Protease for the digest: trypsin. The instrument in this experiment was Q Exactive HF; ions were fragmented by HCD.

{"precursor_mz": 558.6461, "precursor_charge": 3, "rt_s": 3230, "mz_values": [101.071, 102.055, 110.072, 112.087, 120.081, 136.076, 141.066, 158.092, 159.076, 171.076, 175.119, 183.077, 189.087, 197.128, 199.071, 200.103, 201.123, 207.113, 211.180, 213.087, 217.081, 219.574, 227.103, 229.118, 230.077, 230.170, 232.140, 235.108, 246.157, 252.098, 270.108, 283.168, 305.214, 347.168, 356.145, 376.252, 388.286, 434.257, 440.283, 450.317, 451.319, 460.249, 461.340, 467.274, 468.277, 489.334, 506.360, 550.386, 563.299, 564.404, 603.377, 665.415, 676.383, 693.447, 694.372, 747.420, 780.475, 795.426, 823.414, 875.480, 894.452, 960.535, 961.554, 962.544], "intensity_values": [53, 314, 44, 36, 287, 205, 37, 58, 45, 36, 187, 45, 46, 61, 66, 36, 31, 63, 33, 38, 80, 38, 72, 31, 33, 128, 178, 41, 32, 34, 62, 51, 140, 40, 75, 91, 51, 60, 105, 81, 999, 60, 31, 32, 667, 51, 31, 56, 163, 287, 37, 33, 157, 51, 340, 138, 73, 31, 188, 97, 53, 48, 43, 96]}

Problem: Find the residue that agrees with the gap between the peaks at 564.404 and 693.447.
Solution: It works out to 129.043, which fits glutamate (E) (residue mass 129.043).

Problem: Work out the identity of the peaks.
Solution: 451.319 -> y1, 564.404 -> y2, 693.447 -> y3, 780.475 -> y4, 468.277 -> b1, 694.372 -> b3, 823.414 -> b4, 894.452 -> b5, 962.544 -> y6-H2O, 440.283 -> a1, 141.066 -> AS-H2O internal, 159.076 -> AS internal, 189.087 -> SE-CO internal, 199.071 -> SE-H2O internal, 217.081 -> SE internal, 227.103 -> PE internal, 356.145 -> PEE internal, 102.055 -> immonium E, 136.076 -> immonium Y, 305.214 -> cleaved tag

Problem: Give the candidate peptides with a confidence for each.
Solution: (+304.21)-YPEEASELK(+304.21)
Probability: 99%